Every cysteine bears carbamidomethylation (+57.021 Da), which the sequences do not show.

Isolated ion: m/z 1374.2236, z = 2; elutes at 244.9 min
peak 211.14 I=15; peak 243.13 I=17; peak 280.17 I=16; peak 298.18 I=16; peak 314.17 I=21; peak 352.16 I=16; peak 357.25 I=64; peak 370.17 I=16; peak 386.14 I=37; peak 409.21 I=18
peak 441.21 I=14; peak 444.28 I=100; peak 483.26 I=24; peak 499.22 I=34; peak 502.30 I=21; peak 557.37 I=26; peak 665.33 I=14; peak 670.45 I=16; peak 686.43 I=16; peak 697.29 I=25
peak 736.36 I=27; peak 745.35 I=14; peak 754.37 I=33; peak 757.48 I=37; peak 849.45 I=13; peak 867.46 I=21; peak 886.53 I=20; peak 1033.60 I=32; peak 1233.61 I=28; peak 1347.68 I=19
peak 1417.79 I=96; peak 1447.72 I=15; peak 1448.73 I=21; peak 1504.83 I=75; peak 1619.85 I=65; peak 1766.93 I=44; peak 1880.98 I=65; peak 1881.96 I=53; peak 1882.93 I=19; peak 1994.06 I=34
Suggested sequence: LEAAGGPSALNFDSPSSLFESLISPIK
Est. probability: 0.90
PTMs: none
Molecular formula: C124H195N29O41
Share of listed intensity explained: 71%
Peak annotations: 211.14 -> int. PI, 243.13 -> b2, 280.17 -> int. ISP-H2O, 298.18 -> int. ISP, 314.17 -> b3, 357.25 -> y3, 444.28 -> y4, 483.26 -> int. PSALN, 557.37 -> y5, 665.33 -> b8-H2O, 670.45 -> y6, 736.36 -> b9-H2O, 754.37 -> b9, 757.48 -> y7, 849.45 -> b10-H2O, 867.46 -> b10, 886.53 -> y8, 1033.60 -> y9, 1417.79 -> y13, 1504.83 -> y14, 1619.85 -> y15, 1766.93 -> y16, 1880.98 -> y17, 1994.06 -> y18

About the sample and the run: The specimen is from Homo sapiens. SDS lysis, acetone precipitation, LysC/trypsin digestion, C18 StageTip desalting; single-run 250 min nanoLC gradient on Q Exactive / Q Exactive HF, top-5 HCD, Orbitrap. Experimental condition: material: cell line; strain: JHOS2. Cleaved with trypsin. The experiment used HCD for fragmentation.